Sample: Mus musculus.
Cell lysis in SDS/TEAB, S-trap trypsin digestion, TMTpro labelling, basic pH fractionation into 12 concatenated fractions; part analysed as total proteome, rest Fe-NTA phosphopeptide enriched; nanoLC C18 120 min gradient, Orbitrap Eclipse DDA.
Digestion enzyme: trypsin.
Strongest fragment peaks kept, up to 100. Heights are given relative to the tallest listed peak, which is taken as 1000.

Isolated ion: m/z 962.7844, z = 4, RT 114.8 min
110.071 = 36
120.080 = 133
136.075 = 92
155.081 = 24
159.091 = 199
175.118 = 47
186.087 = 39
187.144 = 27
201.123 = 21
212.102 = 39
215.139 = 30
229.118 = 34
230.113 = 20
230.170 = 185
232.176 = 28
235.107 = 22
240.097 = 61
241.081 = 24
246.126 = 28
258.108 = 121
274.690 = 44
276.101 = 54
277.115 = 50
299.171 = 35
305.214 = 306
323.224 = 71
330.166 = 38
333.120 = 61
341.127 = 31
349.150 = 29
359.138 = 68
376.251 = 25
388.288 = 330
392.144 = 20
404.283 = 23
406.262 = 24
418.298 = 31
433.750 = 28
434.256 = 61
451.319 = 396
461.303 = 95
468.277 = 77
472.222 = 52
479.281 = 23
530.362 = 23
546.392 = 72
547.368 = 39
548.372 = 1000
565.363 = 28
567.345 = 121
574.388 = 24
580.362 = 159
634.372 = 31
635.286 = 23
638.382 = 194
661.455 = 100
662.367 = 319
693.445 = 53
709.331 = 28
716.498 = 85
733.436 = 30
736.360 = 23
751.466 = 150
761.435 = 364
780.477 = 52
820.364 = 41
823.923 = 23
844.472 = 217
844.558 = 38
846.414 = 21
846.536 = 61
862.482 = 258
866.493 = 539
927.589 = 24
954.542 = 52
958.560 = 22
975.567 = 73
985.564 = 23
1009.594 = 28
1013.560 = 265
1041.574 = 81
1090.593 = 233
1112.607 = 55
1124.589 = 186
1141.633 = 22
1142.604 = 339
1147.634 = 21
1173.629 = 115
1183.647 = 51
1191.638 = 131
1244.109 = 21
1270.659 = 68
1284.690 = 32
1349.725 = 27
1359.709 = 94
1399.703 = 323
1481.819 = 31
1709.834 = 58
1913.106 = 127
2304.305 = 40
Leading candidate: (tmtpro)-EEVVTIDTWM(ox)QGLLK(tmtpro)PTC(cam)LYGQLPK(tmtpro) (confident)
Calculated monoisotopic mass: 3847.1085 Da
Precursor mass error: -0.0 ppm
Backbone bonds with an ion: 14 of 24
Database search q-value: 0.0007
Stretches of unproven order: E2-V3, W9-G12, K15-L19, G21-Q22
Annotation:
136.075	immonium Y
159.091	immonium W
186.087	int(QG)
187.144	int(TI-CO)
201.123	int(VT)
215.139	int(TI)
229.118	int(EV)
274.690	y2 2+
276.101	int(M(ox)Q)
299.171	int(QGL)
305.214	tag ion
330.166	int(TID)
333.120	int(M(ox)QG)
341.127	int(PTC(cam)-H2O)
349.150	int(YGQ)
359.138	int(PTC(cam))
406.262	a1
434.256	b1
451.319	y1
472.222	int(PTC(cam)L)
530.362	y2-H2O
546.392	int(LK(tmtpro))
548.372	y2
634.372	a3
635.286	int(PTC(cam)LY)
638.382	y11 3+
661.455	y3
662.367	b3
716.498	int(GLLK(tmtpro))
733.436	a4
761.435	b4
844.472	b5-H2O
846.536	y5
862.482	b5
975.567	b6
1009.594	y6
1090.593	b7
1173.629	b8-H2O
1191.638	b8
1359.709	b9-H2O
1709.834	b12
1913.106	y11
2304.305	b15-CH4SO